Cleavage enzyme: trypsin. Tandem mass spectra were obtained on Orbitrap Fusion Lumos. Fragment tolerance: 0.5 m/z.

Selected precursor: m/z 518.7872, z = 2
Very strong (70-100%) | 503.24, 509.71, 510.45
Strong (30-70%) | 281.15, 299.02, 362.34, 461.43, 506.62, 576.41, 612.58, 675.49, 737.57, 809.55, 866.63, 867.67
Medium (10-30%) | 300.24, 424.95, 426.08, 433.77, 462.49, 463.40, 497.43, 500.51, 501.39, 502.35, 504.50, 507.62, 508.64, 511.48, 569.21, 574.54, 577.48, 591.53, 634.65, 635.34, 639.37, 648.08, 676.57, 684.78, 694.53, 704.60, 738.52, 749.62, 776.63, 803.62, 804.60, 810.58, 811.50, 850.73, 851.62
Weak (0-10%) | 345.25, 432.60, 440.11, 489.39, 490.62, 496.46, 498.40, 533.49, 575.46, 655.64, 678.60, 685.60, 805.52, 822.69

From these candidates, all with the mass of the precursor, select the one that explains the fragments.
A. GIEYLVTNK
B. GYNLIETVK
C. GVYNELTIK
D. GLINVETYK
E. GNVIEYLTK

Pick A, GIEYLVTNK. b and y ions matched to peaks: 12 for A, 1 for B, 3 for C, 5 for D and 2 for E.

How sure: near certain, 99%
Peak assignments: parent-H2O++ (509.71), y7 (866.63), b6 (675.49), y6 (737.57), y4 (461.43), b5 (576.41), y3 (362.34), y7 M+1 (867.67), y6 M+1 (738.52), b6 M+1 (676.57), y5 (574.54), b5 M+1 (577.48), b7 (776.63), y4 M+1 (462.49), b3 (300.24), y5 M+1 (575.46)